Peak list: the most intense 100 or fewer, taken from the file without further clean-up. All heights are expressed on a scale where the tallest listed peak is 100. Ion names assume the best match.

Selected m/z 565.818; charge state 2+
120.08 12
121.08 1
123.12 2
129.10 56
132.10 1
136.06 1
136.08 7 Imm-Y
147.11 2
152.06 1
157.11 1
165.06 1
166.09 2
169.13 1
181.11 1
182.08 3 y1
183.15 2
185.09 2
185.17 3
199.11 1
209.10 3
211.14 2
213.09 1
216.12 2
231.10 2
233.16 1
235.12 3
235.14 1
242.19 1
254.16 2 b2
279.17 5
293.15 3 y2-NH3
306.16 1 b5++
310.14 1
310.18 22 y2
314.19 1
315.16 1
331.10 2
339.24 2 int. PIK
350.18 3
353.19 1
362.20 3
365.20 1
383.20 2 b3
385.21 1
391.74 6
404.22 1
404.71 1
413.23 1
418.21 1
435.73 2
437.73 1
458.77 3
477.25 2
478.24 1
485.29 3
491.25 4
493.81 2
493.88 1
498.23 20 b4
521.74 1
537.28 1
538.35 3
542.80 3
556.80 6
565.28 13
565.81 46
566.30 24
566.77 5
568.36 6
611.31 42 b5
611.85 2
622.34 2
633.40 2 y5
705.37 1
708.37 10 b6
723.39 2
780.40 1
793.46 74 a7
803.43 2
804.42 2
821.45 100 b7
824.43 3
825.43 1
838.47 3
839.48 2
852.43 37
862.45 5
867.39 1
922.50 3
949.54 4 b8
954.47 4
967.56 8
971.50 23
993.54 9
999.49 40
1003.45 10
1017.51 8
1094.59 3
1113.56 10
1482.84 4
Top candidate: RPEDLPIKY
Probability correct: 99%
Theoretical neutral mass: 1129.6132 Da; Share of listed intensity explained: 40%; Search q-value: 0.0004; Protein match: Serine--tRNA ligase, cytoplasmic (SARS1, P49591); Position in protein: 286-294; Species: Homo sapiens; Measured neutral mass: 1129.621 Da; Order not fixed by the main ion series: R1-P2
Likely co-fragmented peptide: HARKETEFL, 2+, precursor 565.80. Ions: 132.10 = y1 | 209.10 = b2 | 279.17 = y2 | 622.34 = b5 | 723.39 = b6 | 852.43 = b7 | 922.50 = y7 | 993.54 = y8 | 999.49 = b8

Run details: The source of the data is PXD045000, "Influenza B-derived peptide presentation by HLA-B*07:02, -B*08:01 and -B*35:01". The specimen is from Homo sapiens. Sample conditions: strain: C1R.B*35:01; material: B-lymphoblastoid cells; genotype: transfected with HLA-B*35:01; treatment: uninfected; extract: HLA class I peptides immunopurified with W6/32 antibody; fraction: pool 6. Data were acquired on peptides that had not been treated with a protease. The spectra were recorded on Q Exactive.